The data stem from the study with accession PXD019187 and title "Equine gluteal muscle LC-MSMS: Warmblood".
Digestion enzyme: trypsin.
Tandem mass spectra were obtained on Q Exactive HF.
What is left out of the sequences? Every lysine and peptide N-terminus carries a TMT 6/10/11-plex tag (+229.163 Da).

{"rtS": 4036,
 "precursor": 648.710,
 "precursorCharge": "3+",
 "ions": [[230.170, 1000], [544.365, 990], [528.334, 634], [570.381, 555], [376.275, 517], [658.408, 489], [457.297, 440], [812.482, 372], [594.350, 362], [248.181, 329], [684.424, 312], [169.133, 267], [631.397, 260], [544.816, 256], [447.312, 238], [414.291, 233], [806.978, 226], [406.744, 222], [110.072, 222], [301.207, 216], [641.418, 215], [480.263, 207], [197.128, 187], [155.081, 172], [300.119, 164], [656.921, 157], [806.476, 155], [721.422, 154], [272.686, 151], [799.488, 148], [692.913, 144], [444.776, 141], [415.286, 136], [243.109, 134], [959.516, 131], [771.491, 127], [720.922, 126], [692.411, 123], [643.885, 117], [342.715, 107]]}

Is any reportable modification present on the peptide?
Yes, specifically oxidation on M6.

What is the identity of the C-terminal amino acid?
K, that is, lysine.

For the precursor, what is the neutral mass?
The expression (m/z − 1.00728) × 3 evaluates to 1943.108 Da.

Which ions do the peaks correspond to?
ion	m/z
whole tag	230.170
y3	544.365
b3	570.381
y1	376.275
y4	658.408
b2	457.297
b5	812.482
b4	684.424
y2	447.312
y3++	272.686
b6	959.516
y5	771.491

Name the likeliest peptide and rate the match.
NLINQM[+15.9949]LTINPAK
Reliability: 0.99

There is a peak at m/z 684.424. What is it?
The signal at m/z 684.424 is annotated b4: the first 4 residues (NLIN), charge 1+.

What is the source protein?
calcium/calmodulin-dependent protein kinase (CAMK2B, A0A3Q2I7U5), residues 247 to 259 (not unique: other genes encoding it, 2).

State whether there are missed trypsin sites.
No missed cleavages.